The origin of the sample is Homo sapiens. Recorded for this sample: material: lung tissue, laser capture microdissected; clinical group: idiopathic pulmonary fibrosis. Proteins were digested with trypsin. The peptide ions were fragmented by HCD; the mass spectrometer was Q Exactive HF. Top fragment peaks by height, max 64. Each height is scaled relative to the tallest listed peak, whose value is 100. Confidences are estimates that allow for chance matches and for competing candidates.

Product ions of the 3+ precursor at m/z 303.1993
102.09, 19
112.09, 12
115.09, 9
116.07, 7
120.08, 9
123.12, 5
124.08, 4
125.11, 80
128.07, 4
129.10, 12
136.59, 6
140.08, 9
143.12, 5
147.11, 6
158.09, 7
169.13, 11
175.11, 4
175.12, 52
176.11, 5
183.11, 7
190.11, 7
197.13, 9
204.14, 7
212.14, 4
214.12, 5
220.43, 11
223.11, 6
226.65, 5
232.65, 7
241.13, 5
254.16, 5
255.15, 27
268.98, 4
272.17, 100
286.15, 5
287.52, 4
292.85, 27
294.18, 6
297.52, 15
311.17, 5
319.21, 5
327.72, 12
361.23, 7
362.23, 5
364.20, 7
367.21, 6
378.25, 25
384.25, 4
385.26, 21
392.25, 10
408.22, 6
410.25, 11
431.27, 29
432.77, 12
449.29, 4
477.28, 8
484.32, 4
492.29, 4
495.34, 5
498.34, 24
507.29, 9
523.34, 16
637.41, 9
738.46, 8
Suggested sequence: RPVLGLPR 0.20 or RPVLLGPR 0.20 or PVRGPLLR 0.10
Neutral mass: 906.576 Da
Identified fragments (top candidate):
175.12,y1 +R
272.17,y2 +P
136.59,y2 2+
385.26,y3 +L
254.16,b2 +RP
523.34,b5 +VLG
158.09,y1-NH3
255.15,y2-NH3
449.29,b4-NH3
495.34,a5
297.52,p-NH3 3+
112.09,imm. R-NH3